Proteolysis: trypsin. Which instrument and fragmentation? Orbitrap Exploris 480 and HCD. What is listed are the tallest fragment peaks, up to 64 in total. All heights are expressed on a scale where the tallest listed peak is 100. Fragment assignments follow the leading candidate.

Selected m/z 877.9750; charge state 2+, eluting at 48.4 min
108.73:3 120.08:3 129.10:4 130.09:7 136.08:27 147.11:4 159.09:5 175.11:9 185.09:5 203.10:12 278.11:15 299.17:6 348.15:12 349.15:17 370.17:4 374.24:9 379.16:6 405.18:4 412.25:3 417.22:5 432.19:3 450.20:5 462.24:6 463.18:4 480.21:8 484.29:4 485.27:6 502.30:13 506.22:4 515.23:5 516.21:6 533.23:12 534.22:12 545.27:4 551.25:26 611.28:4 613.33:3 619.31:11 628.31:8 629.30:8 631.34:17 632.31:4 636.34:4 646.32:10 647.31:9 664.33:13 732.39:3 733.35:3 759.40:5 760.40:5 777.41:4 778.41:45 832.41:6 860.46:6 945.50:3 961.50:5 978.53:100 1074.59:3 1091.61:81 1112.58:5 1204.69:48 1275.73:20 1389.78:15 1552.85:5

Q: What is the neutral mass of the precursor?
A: First m/z − 1.00728, then × 2: 1753.935 Da.

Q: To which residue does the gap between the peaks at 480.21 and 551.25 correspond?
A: The residue matching the gap of 71.04 is alanine (A), residue mass 71.04.

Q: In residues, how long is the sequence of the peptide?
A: 15 residues long.

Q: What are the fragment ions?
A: y1 at 147.11 | y3 at 374.24 | y4 at 502.30 | y5 at 631.34 | y6 at 778.41 | y8 at 978.53 | y9 at 1091.61 | y10 at 1204.69 | y11 at 1275.73 | y12 at 1389.78 | y13 at 1552.85 | b2 at 203.10 | b4 at 480.21 | b5 at 551.25 | b6 at 664.33 | b7 at 777.41 | y1-H2O at 129.10 | y1-NH3 at 130.09 | y4-H2O at 484.29 | y4-NH3 at 485.27 | y5-H2O at 613.33 | y8-NH3 at 961.50 | b2-H2O at 185.09 | b3-H2O at 348.15 | b4-NH3 at 463.18 | b5-H2O at 533.23 | b5-NH3 at 534.22 | b6-H2O at 646.32 | b6-NH3 at 647.31 | b7-H2O at 759.40 | b7-NH3 at 760.40 | a2 at 175.11 | a6 at 636.34 | int YN at 278.11 | int NAL at 299.17 | int YNA at 349.15 | int TYN at 379.16 | int FEQ at 405.18 | int NALI at 412.25 | int TYNA at 450.20 | imm. F at 120.08 | imm. Y at 136.08

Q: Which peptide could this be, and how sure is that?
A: {"TTYNALITVFEQNLK": "secure"}

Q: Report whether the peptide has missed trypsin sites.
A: No.